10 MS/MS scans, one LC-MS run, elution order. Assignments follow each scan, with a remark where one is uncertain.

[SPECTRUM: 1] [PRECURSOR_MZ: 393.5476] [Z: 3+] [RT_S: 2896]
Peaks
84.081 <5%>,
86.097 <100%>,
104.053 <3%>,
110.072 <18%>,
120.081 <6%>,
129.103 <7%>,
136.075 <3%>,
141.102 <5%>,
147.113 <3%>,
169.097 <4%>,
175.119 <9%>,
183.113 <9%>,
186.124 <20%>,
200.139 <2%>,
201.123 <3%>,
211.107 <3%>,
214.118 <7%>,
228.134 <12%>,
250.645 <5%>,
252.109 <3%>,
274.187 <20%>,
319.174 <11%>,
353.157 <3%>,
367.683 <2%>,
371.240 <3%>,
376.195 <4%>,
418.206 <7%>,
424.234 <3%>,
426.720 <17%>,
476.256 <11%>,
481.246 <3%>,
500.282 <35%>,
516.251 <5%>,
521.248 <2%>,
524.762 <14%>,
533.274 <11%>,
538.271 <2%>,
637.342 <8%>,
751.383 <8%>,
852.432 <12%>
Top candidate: INVTNHPEVR
Estimated confidence: 0.99
Chemical formula: C50H83N17O16
Calculated mass: 1177.6204 Da
Precursor error: +0.5 ppm
Explained intensity: 86%
Cleavages seen: 8 of 9
Residues whose order the peaks leave open: P7-E8
Assignments: 86.097 is imm L/I | 110.072 is imm H | 175.119 is y1 | 183.113 is int. VT-H2O | 186.124 is int. NV-CO | 200.139 is a2 | 201.123 is int. VT | 211.107 is b2-NH3 | 214.118 is int. NV | 228.134 is b2 | 250.645 is y4(2+) | 252.109 is int. NH | 274.187 is y2 | 319.174 is y5(2+) | 353.157 is int. TNH | 367.683 is y6-NH3(2+) | 376.195 is y6(2+) | 418.206 is y7-NH3(2+) | 426.720 is y7(2+) | 476.256 is y8(2+) | 500.282 is y4 | 524.762 is y9-NH3(2+) | 533.274 is y9(2+) | 637.342 is y5 | 751.383 is y6 | 852.432 is y7

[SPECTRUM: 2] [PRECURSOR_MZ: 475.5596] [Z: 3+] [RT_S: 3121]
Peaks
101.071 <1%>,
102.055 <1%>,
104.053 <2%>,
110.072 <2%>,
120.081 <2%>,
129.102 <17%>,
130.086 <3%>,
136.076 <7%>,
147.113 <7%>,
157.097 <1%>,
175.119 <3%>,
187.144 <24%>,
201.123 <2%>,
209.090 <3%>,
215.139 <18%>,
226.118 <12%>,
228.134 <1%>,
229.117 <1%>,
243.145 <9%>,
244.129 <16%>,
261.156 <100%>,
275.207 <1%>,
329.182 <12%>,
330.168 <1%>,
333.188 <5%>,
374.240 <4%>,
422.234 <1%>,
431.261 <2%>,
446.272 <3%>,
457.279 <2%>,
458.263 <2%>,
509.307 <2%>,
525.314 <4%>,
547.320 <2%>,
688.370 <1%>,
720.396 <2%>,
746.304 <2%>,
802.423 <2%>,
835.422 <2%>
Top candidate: ASAHTYDMTISAR isolated at M+1
Estimated confidence: 0.90
Chemical formula: C59H94N18O21S
Calculated mass: 1422.6562 Da
Explained intensity: 9%
Cleavages seen: 5 of 12
Residues whose order the peaks leave open: A1-D7, S11-A12
Assignments: 104.053 is imm M | 110.072 is imm H | 136.076 is imm Y | 175.119 is y1 | 333.188 is y3 | 446.272 is y4 | 547.320 is y5 | 746.304 is b7

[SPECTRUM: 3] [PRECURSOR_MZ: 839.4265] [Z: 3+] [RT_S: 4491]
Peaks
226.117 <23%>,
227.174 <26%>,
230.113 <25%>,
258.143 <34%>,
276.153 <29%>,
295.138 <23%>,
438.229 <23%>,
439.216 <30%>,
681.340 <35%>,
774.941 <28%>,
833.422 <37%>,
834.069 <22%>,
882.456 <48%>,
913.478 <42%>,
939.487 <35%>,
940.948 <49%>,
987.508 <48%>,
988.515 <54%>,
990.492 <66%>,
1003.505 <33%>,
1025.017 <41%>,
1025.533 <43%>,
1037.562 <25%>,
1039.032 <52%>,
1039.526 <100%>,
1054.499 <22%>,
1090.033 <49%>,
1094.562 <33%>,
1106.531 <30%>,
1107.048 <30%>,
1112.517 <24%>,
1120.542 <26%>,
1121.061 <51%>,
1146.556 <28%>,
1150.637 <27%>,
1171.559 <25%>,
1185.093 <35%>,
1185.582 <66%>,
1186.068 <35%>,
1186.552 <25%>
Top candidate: RHQAAGLLGAFRPLC[+57.0215]DNAGAYEK isolated at M+1
Estimated confidence: 0.85
Chemical formula: C109H171N35O32S
Calculated mass: 2514.2550 Da
Explained intensity: 33%
Cleavages seen: 6 of 22
Residues whose order the peaks leave open: R1-D16, A18-G19
Assignments: 258.143 is y2-H2O | 276.153 is y2 | 439.216 is y3 | 833.422 is p-NH3(3+) | 882.456 is b16(2+) | 939.487 is b17(2+) | 1003.505 is b19(2+) | 1039.032 is b20(2+) | 1039.526 is b20(2+)+i | 1120.542 is b21(2+) | 1171.559 is y22-NH3(2+) | 1185.093 is b22(2+)

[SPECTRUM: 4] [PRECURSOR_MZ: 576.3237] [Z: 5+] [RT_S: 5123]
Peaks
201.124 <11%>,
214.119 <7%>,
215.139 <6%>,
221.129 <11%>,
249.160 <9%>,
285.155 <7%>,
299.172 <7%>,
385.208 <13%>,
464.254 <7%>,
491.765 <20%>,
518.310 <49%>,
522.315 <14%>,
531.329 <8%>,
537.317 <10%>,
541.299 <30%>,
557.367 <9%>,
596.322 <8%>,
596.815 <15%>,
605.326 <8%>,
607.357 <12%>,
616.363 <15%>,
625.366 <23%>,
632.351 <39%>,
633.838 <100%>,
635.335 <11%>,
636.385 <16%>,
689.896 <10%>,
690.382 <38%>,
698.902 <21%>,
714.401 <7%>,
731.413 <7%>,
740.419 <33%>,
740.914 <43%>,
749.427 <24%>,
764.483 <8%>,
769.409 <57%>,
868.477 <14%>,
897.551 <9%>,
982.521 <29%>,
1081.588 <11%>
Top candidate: TK[+58.0055]LHVKPSISTFTLGQVNVHNPFVR
Estimated confidence: 0.20
Alternatives: TKLHVK[+58.0055]PSISTFTLGQVNVHNPFVR (0.15)
The fragments leave the site open.
Assignments under the best match: 201.124 is b3(2+) | 214.119 is int. VN | 215.139 is int. TL | 285.155 is int. GQV | 299.172 is int. LGQ | 385.208 is y6(2+) | 491.765 is y8(2+) | 518.310 is y4 | 541.299 is y9(2+) | 596.815 is y10-NH3(2+) | 605.326 is y10(2+) | 632.351 is y5 | 633.838 is y11(2+) | 690.382 is y12(2+) | 769.409 is y6 | 868.477 is y7 | 982.521 is y8 | 1081.588 is y9

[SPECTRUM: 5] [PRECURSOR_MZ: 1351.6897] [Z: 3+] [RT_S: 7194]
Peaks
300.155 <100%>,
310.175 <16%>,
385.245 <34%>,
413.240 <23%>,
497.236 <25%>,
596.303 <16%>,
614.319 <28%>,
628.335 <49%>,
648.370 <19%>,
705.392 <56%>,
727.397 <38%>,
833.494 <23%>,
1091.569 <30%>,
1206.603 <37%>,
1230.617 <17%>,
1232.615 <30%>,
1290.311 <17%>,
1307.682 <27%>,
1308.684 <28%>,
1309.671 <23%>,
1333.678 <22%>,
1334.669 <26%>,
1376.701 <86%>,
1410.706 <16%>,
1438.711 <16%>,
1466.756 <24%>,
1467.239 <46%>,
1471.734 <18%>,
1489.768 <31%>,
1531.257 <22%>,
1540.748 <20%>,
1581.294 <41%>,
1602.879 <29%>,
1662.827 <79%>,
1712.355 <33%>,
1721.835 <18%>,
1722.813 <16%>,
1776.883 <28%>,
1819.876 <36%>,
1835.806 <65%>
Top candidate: IADISQVYTQNAEMRPLGC[+57.0215]GMILIGIDEEKGPQLYK isolated at M+2
Estimated confidence: 0.90
Chemical formula: C177H288N46O56S3
Calculated mass: 4050.0264 Da
Explained intensity: 63%
Cleavages seen: 16 of 35
Residues whose order the peaks leave open: I1-D3, S5-Q6, T9-Q10, N11-E13, M14-I22, G25-I26, P32-L34, Y35-K36
Assignments: 300.155 is b3 | 310.175 is y2 | 385.245 is a4 | 413.240 is b4 | 628.335 is b6 | 648.370 is y5 | 705.392 is y6 | 727.397 is b7 | 833.494 is y7 | 1091.569 is y9 | 1206.603 is y10 | 1309.671 is y23(2+) | 1376.701 is y12 | 1466.756 is y26(2+) | 1471.734 is b27-H2O(2+) | 1489.768 is y13 | 1581.294 is y28(2+) | 1602.879 is y14 | 1662.827 is y29(2+) | 1712.355 is y30(2+) | 1819.876 is y32(2+)

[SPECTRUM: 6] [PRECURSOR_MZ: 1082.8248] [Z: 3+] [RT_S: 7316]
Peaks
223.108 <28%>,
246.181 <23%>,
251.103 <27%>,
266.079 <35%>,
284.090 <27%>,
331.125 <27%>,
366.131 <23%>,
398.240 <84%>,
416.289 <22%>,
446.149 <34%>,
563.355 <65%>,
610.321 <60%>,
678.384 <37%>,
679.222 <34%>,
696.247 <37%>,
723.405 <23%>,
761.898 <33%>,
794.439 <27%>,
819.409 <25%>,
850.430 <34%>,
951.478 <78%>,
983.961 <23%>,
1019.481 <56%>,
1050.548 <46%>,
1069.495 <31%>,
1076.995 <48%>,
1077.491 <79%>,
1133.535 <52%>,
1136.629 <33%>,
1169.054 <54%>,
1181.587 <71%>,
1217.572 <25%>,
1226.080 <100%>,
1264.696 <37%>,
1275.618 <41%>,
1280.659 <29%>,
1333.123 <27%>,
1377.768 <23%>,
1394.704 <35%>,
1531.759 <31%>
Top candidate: YSDTNDVNALDAC[+57.0215]FQHNVMVTGDDFGLVK isolated at M+1
Estimated confidence: 0.99
Chemical formula: C139H209N37O49S2
Calculated mass: 3244.4441 Da
Explained intensity: 78%
Cleavages seen: 21 of 28
Residues whose order the peaks leave open: Y1-S2, T4-N5, C13-Q15, G22-D23, G26-L27, V28-K29
Assignments: 223.108 is a2 | 246.181 is y2 | 251.103 is b2 | 331.125 is int. DTN | 366.131 is b3 | 398.240 is int. VNAL | 416.289 is y4 | 446.149 is int. DTND | 563.355 is y5 | 678.384 is y6 | 679.222 is b6-NH3 | 696.247 is b6 | 850.430 is y8 | 951.478 is y9 | 983.961 is y17(2+) | 1019.481 is y18(2+) | 1050.548 is y10 | 1076.995 is y19(2+) | 1077.491 is y19(2+)+i | 1133.535 is y20(2+) | 1169.054 is y21(2+) | 1181.587 is y11 | 1217.572 is y22-NH3(2+) | 1226.080 is y22(2+) | 1275.618 is y23(2+) | 1280.659 is y12 | 1333.123 is y24(2+) | 1394.704 is y13 | 1531.759 is y14

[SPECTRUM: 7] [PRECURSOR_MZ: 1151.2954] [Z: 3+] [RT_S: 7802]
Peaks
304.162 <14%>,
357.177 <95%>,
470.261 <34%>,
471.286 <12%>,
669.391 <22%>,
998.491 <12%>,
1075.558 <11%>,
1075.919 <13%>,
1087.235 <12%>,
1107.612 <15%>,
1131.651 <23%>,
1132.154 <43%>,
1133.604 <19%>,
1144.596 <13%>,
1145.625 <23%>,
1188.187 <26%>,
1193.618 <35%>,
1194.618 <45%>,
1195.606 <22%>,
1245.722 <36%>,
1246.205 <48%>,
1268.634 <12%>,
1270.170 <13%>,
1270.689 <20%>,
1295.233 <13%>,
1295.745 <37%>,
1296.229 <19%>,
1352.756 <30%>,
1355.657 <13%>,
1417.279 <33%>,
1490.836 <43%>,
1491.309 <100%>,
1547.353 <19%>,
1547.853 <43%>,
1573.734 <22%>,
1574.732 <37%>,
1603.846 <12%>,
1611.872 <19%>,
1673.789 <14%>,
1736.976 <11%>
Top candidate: NIELFEDVDLGEILLHNVGLAGYKKPTPVQK isolated at M+2
Estimated confidence: 0.90
Chemical formula: C158H253N39O47
Calculated mass: 3448.8606 Da
Explained intensity: 47%
Cleavages seen: 12 of 30
Residues whose order the peaks leave open: N1-I2, G11-L15, H16-K25, P26-T27, P28-K31
Assignments: 357.177 is b3 | 470.261 is b4 | 471.286 is y4 | 669.391 is y6 | 1131.651 is y21(2+) | 1132.154 is y21(2+)+i | 1144.596 is b21-NH3(2+) | 1188.187 is y22(2+) | 1245.722 is y23(2+) | 1295.233 is y24(2+) | 1295.745 is y24(2+)+i | 1352.756 is y25(2+) | 1417.279 is y26(2+) | 1547.353 is y28(2+) | 1547.853 is y28(2+)+i | 1611.872 is y29(2+) | 1736.976 is y16

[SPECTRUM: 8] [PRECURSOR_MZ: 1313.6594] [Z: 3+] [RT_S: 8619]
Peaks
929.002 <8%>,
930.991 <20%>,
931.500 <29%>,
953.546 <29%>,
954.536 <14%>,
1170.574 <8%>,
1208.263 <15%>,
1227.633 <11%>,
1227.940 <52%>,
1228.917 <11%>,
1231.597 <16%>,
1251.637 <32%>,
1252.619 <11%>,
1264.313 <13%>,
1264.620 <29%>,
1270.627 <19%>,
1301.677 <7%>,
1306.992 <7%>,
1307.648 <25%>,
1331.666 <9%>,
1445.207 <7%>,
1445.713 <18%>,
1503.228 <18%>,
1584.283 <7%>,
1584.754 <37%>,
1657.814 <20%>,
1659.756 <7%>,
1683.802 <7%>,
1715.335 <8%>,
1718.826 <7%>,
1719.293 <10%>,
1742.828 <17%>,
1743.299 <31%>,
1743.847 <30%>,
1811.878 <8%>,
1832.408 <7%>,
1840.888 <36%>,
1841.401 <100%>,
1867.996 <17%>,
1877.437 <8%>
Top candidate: KQPVGLFYDLDEFEAN[+0.9840]VDRVTEAFGQGC[+57.0215]LHAIAVK isolated at M+1
Estimated confidence: 0.25
Alternatives: KQPVGLFYDLDEFEANVDRVTEAFGQ[+0.9840]GC[+57.0215]LHAIAVK isolated at M+1 (0.15); KQPVGLFYDLDEFEANVDRVTEAFGQGC[+57.0215]LHAIAVK isolated at M+2 (0.15)
The 1 Da shift has two readings: isotope or deamidation.
Assignments under the best match: 929.002 is y17(2+) | 1227.940 is y33(3+) | 1270.627 is y34(3+) | 1307.648 is p-NH3(3+) | 1331.666 is y24(2+) | 1445.713 is y26(2+) | 1503.228 is y27(2+) | 1584.754 is y28(2+) | 1719.293 is b30(2+) | 1832.408 is y33-H2O(2+) | 1841.401 is y33(2+)

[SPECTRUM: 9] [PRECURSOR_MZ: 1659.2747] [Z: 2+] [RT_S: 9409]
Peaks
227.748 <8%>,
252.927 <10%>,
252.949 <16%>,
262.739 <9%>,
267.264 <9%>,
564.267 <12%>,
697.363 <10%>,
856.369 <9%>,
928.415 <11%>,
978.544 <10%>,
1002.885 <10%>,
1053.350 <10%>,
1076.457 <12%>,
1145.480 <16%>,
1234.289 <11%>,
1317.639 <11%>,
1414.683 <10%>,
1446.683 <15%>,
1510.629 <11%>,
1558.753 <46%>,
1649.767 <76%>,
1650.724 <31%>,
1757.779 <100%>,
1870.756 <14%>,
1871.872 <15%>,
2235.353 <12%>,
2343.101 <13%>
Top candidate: ELMDILEESKQEIPSWLESMAYEASSGSR isolated at M+2
Estimated confidence: 0.60
Assignments: 564.267 is y6 | 697.363 is b6-H2O | 856.369 is y8 | 1145.480 is y11 | 1446.683 is b25-H2O(2+) | 1558.753 is b13 | 1649.767 is p-NH3(2+) | 1757.779 is y16 | 2343.101 is y21

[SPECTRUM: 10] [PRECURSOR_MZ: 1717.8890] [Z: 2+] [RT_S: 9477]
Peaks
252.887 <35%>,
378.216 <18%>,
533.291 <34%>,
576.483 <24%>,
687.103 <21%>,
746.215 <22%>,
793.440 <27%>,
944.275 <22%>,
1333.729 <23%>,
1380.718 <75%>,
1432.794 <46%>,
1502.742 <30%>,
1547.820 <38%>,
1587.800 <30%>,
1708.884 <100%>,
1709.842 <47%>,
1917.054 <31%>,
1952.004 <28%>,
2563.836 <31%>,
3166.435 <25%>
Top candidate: LFGIAGDTNISGDQQQKLDVLANELFINMLR isolated at M+1
Estimated confidence: 0.30
Alternatives: LFGIAGDTN[+0.9840]ISGDQQQKLDVLANELFINMLR (0.15); LFGIAGDTNISGDQQ[+0.9840]QKLDVLANELFINMLR (0.05); LFGIAGDTNISGDQ[+0.9840]QQKLDVLANELFINMLR (0.05)
The 1 Da shift has two readings: isotope or deamidation.
Assignments under the best match: 533.291 is y4 | 793.440 is y6 | 1333.729 is y11 | 1380.718 is y24(2+) | 1432.794 is y12 | 1547.820 is y13 | 1708.884 is p-NH3(2+) | 1917.054 is y16

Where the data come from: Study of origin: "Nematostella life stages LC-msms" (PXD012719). Source organism: Nematostella vectensis. Peptides were generated by digestion with trypsin. Tandem mass spectra were obtained on Q Exactive by means of HCD fragmentation.